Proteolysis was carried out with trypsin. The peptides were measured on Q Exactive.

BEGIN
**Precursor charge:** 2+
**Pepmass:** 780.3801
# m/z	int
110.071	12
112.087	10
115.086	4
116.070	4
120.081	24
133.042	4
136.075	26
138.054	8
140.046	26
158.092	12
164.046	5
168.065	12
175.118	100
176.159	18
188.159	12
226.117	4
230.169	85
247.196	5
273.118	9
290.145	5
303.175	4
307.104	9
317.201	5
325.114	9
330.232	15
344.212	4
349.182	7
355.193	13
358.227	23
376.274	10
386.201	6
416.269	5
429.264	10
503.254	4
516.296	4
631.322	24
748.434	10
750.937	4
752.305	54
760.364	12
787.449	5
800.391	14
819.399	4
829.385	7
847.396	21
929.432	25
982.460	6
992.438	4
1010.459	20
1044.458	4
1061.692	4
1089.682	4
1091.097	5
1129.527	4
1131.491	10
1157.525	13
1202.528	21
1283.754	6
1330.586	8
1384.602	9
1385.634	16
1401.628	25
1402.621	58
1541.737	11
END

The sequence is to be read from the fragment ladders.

With m/z 780.3801 and charge 2+, the precursor has a neutral mass of 1558.746 Da.

Take water plus a proton (19.018) as the start and read the y series from the C-terminus:
y1 175.118: +156.100 = R
y2 290.145: +115.027 = D
y? 800.391: +510.246 = a gap, left open
y? 929.432: +129.041 = E
y? 1044.458: +115.026 = D
y? 1131.491: +87.033 = S
y? 1202.528: +71.037 = A
Spacing between the final y ion and MH+: 357.22 = Q with the terminal +229.16

b ladder, read from the N-terminal end, beginning with a proton (1.007):
b1 358.227: +357.220 = Q with the terminal +229.16
b2 429.264: +71.037 = A
b3 516.296: +87.032 = S
b4 631.322: +115.026 = D
b5 760.364: +129.042 = E
b6 847.396: +87.032 = S
b7 1010.459: +163.063 = Y
b8 1157.525: +147.066 = F
b10 1385.634: +228.109 = a gap that fits D + L/I, or E + V, or M + P (order open)
From: last b ion; to: whole peptide (MH+ - H2O); difference: 156.11 = R

Across the two ladders, b 1157.525 to the complement of y 290.145: 113.09 = L/I

It matches [+229.1629]-QASDESYFLDR, which is 1558.747 Da by calculation. These steps cannot tell L from I.

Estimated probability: 0.99
Marked peaks: y1 at 175.12; y2 at 290.15; y6 at 800.39; y7 at 929.43; y8 at 1044.46; y9 at 1131.49; y10 at 1202.53; b1 at 358.23; b2 at 429.26; b3 at 516.30; b4 at 631.32; b5 at 760.36; b6 at 847.40; b7 at 1010.46; b8 at 1157.53; b10 at 1385.63; y1-17 at 158.09; y2-17 at 273.12; y3-17 at 386.20; b6-18 at 829.39; a1 at 330.23; a6 at 819.40; a7 at 982.46; a8 at 1129.53; imm. R-17 at 112.09; imm. F at 120.08; imm. Y at 136.08; cleaved tag at 230.17